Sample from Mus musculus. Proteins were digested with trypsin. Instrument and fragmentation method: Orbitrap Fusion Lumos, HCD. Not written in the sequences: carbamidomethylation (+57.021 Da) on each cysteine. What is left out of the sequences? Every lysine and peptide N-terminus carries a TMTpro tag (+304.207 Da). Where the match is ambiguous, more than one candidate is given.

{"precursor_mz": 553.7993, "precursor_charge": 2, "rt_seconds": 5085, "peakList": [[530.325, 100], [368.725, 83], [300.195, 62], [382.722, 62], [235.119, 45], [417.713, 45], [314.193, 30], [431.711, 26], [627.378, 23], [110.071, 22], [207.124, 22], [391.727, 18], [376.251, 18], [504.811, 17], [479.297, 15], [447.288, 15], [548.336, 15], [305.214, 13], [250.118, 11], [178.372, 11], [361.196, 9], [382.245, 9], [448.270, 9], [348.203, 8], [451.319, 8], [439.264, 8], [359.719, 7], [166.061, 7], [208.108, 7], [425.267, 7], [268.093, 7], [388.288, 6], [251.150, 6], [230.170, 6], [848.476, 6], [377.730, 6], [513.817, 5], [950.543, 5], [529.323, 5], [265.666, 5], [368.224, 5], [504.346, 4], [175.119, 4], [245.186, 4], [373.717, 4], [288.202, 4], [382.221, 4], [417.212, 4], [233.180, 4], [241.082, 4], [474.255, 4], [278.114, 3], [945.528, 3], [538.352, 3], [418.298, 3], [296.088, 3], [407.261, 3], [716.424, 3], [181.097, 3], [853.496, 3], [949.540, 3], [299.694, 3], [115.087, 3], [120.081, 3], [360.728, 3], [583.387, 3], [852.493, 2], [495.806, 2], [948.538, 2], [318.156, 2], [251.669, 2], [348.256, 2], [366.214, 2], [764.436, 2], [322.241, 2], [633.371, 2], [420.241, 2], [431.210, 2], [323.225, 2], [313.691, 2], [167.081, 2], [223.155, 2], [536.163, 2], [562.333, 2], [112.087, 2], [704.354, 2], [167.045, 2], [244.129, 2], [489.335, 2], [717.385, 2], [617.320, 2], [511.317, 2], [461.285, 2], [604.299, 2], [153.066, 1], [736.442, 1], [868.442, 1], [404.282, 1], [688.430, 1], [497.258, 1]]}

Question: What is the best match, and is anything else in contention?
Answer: AAT[Phospho]PHLL
Probability correct: 99%
Runners-up: -

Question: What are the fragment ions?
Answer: H immonium = 110.071, y2 = 245.186, cleaved tag = 305.214, int. PHL = 348.203, a1 = 348.256, b1 = 376.251, y3 = 382.245, b5-H3PO4^2 = 382.722, b5^2 = 431.711, b6-H3PO4^2 = 439.264, b2 = 447.288, y4-H2O = 461.285, y4 = 479.297, precursor-H3PO4^2 = 504.811, b3-H3PO4 = 530.325, y5-H3PO4 = 562.333, b4-H3PO4 = 627.378, y6-H3PO4 = 633.371, b5-H3PO4 = 764.436

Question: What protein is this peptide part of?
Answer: Zinc finger CCCH domain-containing protein 4 (Zc3h4, Q6ZPZ3), residues 38 to 44.

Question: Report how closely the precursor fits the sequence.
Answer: Theoretical m/z 553.8002; mass error -1.5 ppm.

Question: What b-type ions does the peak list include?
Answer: b1, b2 and b5.